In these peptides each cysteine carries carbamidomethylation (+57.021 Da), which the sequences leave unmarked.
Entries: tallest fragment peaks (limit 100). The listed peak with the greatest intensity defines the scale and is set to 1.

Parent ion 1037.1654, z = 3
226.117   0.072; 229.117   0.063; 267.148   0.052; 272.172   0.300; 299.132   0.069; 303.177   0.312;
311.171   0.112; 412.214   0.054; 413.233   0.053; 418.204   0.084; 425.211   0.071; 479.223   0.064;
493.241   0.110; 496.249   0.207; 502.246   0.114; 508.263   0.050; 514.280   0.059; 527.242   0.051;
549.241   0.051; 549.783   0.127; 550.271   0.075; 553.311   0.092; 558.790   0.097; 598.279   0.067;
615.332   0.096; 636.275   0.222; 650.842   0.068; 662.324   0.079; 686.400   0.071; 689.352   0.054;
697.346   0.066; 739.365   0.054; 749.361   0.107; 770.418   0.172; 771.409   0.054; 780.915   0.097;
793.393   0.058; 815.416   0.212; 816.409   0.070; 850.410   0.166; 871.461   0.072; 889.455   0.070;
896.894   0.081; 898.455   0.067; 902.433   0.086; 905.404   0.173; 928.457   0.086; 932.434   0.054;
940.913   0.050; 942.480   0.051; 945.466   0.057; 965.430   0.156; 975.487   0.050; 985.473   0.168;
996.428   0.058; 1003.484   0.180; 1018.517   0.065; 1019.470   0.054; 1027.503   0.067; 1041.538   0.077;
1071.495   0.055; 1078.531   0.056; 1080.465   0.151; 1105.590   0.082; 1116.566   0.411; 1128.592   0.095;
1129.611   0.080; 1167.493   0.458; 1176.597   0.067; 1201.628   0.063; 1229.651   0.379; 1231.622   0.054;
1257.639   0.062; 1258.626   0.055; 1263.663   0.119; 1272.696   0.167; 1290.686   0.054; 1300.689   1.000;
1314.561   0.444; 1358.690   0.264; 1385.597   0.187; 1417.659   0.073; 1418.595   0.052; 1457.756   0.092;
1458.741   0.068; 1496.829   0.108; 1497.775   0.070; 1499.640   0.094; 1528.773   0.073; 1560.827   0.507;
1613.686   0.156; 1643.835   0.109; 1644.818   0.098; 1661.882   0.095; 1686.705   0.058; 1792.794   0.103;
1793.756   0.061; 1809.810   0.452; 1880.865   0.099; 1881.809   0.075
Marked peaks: [(303.177, "y2"), (418.204, "y3"), (549.241, "y4"), (636.275, "y5"), (749.361, "y6"), (850.410, "y7"), (965.430, "y8"), (1080.465, "y9"), (1167.493, "y10"), (1314.561, "y11"), (1385.597, "y12"), (1499.640, "y13"), (1613.686, "y14"), (1809.810, "y16"), (905.404, "y16(2+)"), (1880.865, "y17"), (940.913, "y17(2+)"), (553.311, "b5"), (739.365, "b7"), (902.433, "b8"), (1003.484, "b9"), (502.246, "b9(2+)"), (1116.566, "b10"), (558.790, "b10(2+)"), (1229.651, "b11"), (615.332, "b11(2+)"), (1300.689, "b12"), (650.842, "b12(2+)"), (1496.829, "b14"), (898.455, "b17(2+)"), (1792.794, "y16-NH3"), (896.894, "y16-NH3(2+)"), (985.473, "b9-H2O"), (493.241, "b9-H2O(2+)"), (549.783, "b10-H2O(2+)"), (550.271, "b10-NH3(2+)"), (889.455, "b17-H2O(2+)"), (975.487, "a9"), (1272.696, "a12"), (311.171, "int(PVN)"), (425.211, "int(PVNN)"), (496.249, "int(PVNNA)")]
Peptide candidates:
1) ALRPDGEYTLLAPVNNAFSDDTLSMDQR (0.99)
Modified residues: none
Chemical formula: C133H209N37O47S
Precursor mass error: -2.5 ppm
Cleavages seen: 20 of 27
Protein: Periostin (POSTN, Q15063)
Observed mass: 3108.474 Da
Stretches of unproven order: A1-D5, G6-E7, P13-V14, Q27-R28

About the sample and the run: Organism: Homo sapiens. The fragments were produced by HCD.